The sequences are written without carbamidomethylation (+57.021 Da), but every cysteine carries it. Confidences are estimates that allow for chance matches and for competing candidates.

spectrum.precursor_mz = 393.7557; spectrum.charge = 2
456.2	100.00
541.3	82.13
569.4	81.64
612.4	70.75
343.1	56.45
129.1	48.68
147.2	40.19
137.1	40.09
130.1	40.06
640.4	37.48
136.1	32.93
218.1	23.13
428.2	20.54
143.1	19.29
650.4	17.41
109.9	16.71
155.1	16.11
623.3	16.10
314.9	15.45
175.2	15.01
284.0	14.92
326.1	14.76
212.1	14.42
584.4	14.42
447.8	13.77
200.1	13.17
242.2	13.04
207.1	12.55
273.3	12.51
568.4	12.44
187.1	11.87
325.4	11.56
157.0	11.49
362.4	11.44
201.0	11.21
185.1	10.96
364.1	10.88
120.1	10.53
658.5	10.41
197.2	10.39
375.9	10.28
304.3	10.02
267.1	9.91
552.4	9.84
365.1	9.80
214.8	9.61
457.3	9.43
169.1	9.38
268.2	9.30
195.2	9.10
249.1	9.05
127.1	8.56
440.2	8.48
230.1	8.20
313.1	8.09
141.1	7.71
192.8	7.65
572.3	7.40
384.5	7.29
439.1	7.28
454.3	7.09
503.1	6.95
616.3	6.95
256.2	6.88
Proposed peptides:
* K[+8.0142]PVELGK[+8.0142] [moderate]
What each peak is: 137.1 (y1-H2O) | 650.4 (y6) | 155.1 (y1) | 212.1 (y2) | 454.3 (y4)

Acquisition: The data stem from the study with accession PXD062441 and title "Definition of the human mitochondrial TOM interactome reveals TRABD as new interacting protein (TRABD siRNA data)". Species sampled: Homo sapiens. Conditions of this sample: strain: HEK293 Flp-In T-REx; material: whole cell lysate; medium: SILAC DMEM high glucose with 10% dialyzed FBS; time: 72 h after siRNA transfection; silac mix: TRABD siRNA versus non-targeting siRNA. Digestion: trypsin. Setup: Orbitrap Ascend, HCD. Low-resolution MS/MS; allow 0.5 m/z on fragment masses.